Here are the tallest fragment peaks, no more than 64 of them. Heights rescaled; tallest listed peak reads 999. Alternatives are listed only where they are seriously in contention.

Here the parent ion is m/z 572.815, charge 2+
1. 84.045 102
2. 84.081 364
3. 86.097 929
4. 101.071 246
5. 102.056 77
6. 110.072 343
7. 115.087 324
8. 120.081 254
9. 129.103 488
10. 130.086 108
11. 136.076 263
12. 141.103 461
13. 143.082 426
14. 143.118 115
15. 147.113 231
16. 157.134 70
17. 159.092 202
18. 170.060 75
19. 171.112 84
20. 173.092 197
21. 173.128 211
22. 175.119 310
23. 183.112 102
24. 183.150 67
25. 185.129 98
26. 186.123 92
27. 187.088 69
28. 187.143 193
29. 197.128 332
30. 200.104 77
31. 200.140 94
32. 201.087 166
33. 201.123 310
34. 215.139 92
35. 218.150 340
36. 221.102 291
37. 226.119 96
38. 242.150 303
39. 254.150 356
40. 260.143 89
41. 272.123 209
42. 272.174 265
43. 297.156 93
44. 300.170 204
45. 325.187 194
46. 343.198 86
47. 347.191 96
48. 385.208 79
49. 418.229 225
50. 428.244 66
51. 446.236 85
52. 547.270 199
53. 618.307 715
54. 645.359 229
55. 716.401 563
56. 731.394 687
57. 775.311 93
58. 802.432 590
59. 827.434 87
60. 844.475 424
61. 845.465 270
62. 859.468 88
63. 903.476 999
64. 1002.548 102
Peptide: AAVTALAEAEAK, almost certain
Modified residues: none
Molecular formula: C49H85N13O18
Theoretical neutral mass: 1143.6136 Da
Share of listed intensity explained: 57%
Bond coverage: 10 of 11
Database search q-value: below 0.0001
Order taken from the database: none
Labelled peaks: y1 (147.113); y2 (218.150); y3 (347.191); y4 (418.229); y5 (547.270); y6 (618.307); y7 (731.394); y8 (802.432); y9 (903.476); y10 (1002.548); b2 (143.082); b3 (242.150); b4 (343.198); y1-H2O (129.103); y1-NH3 (130.086); y2-H2O (200.140); y2-NH3 (201.123); b4-H2O (325.187); a2 (115.087); internal-AV-CO (143.118); internal-AL-CO (157.134); internal-AV (171.112); internal-TA (173.092); internal-AL (185.129); internal-AE (201.087); internal-AEA (272.123); internal-ALAE (385.208); immonium E-H2O (84.045); immonium K-NH3 (84.081); immonium L/I (86.097); immonium E (102.056)

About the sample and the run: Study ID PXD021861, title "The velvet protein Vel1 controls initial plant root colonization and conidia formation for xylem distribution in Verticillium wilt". This one is from Verticillium dahliae JR2. Sample conditions: strain: JR2; material: mycelium; medium: potato dextrose medium; time: 72 h growth; extract: GFP-Trap affinity pull-down. The enzyme used for digestion was trypsin. Instrument for these spectra: Q Exactive HF. Fragments with a clear isotope pattern were recalculated as singly charged ions.